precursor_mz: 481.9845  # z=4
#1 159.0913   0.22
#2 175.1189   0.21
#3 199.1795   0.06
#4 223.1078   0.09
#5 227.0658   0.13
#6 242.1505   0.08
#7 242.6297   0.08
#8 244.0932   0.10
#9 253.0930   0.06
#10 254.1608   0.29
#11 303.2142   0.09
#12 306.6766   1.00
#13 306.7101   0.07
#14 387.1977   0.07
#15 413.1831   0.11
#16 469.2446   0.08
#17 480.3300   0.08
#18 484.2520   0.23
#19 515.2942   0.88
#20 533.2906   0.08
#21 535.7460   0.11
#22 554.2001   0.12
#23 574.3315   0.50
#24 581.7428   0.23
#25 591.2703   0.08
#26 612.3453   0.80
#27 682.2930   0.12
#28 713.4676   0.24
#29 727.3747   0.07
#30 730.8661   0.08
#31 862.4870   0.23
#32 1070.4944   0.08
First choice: DQSSTLKHDWDPPDRK (confidence 0.90)
Molecular formula: C82H125N25O29
Theoretical neutral mass: 1923.9075 Da
Precursor error: +0.7 ppm
Explained intensity: 53%
Bond coverage: 5 of 15
Matched peaks:
y2	303.2142
y4	515.2942
y5	612.3453
y5²⁺	306.6766
y6	727.3747
b2	244.0932
b2-NH3	227.0658
b10-NH3²⁺	591.2703
int(HD)	253.0930
int(HDWD)	554.2001
immonium W	159.0913

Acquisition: This sample is of Mus musculus origin. The sample: strain: conditionally immortalized mouse podocyte line; material: differentiated podocytes (cultured cells); treatment: dasatinib; dose: 2 µM; time: 1 h treatment; extract: phosphotyrosine immunoprecipitation, in-gel trypsin digest. enzyme=trypsin. Which instrument? Q Exactive.